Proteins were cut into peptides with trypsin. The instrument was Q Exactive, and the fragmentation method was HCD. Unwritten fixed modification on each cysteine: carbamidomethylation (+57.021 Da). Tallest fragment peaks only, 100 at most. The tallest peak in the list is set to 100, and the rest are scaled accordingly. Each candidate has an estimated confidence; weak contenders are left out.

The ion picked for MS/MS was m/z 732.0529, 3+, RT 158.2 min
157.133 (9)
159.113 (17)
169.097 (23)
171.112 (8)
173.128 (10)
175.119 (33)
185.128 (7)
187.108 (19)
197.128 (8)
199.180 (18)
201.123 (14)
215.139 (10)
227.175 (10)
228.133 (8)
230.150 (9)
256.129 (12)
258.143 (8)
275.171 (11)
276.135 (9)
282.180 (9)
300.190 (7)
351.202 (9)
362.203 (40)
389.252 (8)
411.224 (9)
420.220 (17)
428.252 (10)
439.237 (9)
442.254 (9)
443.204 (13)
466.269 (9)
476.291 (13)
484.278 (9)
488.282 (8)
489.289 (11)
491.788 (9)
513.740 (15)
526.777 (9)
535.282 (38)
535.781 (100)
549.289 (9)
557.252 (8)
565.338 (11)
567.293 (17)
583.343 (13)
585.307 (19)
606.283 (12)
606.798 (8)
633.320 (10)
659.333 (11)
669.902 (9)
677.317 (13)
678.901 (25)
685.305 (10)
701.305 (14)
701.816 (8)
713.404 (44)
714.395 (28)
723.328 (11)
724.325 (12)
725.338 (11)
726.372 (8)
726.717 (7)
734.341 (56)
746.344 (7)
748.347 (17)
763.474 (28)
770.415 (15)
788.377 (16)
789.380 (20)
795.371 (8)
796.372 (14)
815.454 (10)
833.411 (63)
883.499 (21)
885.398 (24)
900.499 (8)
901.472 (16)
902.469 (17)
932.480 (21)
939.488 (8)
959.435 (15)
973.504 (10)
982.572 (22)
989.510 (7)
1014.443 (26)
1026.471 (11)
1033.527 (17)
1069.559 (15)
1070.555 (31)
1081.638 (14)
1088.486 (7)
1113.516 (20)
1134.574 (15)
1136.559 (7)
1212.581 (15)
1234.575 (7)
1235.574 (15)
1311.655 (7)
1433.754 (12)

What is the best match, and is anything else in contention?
{"LRDLGNTLVVVEHDEDTIR": "99%"}

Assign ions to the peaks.
y1 175.119
y3 389.252
b8++ 442.254
y7++ 443.204
b9++ 491.788
y10++ 606.798
y5 633.320
prec-NH3+++ 726.372
y6 748.347
b7 770.415
b8 883.499
y7 885.398
b9 982.572
y8 1014.443
b10 1081.638
y9 1113.516
y10 1212.581
y11 1311.655